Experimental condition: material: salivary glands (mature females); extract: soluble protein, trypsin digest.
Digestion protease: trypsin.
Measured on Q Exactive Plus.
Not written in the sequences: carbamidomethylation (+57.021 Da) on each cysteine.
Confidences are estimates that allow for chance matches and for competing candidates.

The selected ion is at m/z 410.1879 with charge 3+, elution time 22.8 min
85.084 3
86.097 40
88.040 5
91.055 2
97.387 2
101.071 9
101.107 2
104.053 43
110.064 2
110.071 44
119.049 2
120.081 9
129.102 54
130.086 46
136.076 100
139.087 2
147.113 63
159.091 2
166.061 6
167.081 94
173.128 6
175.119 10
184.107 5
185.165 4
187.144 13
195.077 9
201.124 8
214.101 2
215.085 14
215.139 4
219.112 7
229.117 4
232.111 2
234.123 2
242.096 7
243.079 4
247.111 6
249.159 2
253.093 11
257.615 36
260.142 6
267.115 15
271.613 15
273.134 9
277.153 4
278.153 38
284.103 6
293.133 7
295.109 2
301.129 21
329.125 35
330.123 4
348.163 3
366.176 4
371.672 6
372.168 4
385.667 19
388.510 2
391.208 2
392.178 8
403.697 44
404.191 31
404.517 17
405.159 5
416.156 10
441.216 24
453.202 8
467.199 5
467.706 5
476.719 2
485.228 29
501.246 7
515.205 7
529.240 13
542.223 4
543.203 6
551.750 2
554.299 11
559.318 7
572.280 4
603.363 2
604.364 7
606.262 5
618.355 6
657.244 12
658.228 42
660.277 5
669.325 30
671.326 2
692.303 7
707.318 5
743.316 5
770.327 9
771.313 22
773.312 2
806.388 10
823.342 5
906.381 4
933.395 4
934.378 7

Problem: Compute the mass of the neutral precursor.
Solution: Multiplying (m/z − 1.00728) by 3 gives a neutral mass of 1227.542 Da.

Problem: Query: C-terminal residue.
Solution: Lysine, i.e. K.

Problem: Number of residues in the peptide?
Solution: Residue count: 9.

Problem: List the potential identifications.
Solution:
1. QMYHDLYMK	high

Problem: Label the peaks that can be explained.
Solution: 86.097 -> Imm-L/I, 88.040 -> Imm-D, 101.071 -> a1+, 101.107 -> Imm-K, 104.053 -> Imm-M, 110.071 -> Imm-H, 129.102 -> y1-H2O+, 130.086 -> y1-NH3+, 136.076 -> Imm-Y, 147.113 -> y1+, 201.124 -> internal DL-CO, 229.117 -> internal DL, 232.111 -> a2+, 242.096 -> b2-H2O+, 243.079 -> b2-NH3+, 249.159 -> internal LY-CO, 253.093 -> internal HD, 260.142 -> y2-H2O+, 267.115 -> internal MY-CO, 271.613 -> b4-H2O++, 273.134 -> internal YH-CO, 277.153 -> internal LY, 278.153 -> y2+, 295.109 -> internal MY, 301.129 -> internal YH, 329.125 -> b5-H2O++, 366.176 -> internal HDL, 385.667 -> b6-H2O++, 392.178 -> internal DLY, 403.697 -> y6++, 404.517 -> prec-NH3+++, 405.159 -> b3-H2O+, 416.156 -> internal YHD, 441.216 -> y3+, 467.199 -> b7-H2O++, 476.719 -> y7-NH3++, 485.228 -> y7++, 529.240 -> internal YHDL, 543.203 -> b4-NH3+, 554.299 -> y4+, 657.244 -> b5-H2O+, 658.228 -> b5-NH3+, 669.325 -> y5+, 770.327 -> b6-H2O+, 771.313 -> b6-NH3+, 806.388 -> y6+, 933.395 -> b7-H2O+, 934.378 -> b7-NH3+

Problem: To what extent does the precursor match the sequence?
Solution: Taking 410.1878 as the calculated m/z, the error equals +0.2 ppm.

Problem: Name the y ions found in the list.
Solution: y1, y2, y3, y4, y5, y6 and y7.